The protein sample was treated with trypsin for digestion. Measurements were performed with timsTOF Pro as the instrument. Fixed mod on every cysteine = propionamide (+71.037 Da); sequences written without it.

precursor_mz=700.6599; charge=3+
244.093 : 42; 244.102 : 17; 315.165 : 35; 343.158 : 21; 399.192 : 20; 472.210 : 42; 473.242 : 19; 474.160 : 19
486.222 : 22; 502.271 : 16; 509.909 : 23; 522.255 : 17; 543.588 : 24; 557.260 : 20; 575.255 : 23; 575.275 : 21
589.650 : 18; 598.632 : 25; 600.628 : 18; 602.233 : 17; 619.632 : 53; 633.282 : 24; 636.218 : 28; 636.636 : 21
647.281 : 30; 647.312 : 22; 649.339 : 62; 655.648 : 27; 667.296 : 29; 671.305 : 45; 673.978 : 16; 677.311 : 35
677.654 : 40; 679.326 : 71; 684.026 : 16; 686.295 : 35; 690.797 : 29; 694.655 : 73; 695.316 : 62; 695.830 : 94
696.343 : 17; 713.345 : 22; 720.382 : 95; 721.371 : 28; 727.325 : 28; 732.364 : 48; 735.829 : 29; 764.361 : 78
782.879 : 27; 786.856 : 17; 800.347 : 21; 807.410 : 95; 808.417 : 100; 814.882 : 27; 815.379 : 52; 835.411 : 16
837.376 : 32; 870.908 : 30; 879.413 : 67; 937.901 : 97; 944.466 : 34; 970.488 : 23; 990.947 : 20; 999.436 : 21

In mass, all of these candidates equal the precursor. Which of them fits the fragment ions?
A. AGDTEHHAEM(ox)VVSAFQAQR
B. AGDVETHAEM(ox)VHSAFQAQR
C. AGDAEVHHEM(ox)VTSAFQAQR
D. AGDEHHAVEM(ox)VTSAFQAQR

AGDVETHAEM(ox)VHSAFQAQR, option B.

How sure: 99%
Peak assignments:
807.410: y7
720.382: y6
695.830: y12^2+
764.361: y13^2+
694.655: precursor-H2O^3+
679.326: precursor-CH4SO^3+
879.413: y15^2+
649.339: y5
619.632: y16^3+
815.379: y14^2+ 13C
732.364: y13-CH4SO^2+
244.093: b3
472.210: b5
315.165: a4
944.466: y8
647.281: b12^2+
870.908: y15-NH3^2+
690.797: b13^2+
814.882: y14^2+
782.879: y14-CH4SO^2+
343.158: b4
502.271: y4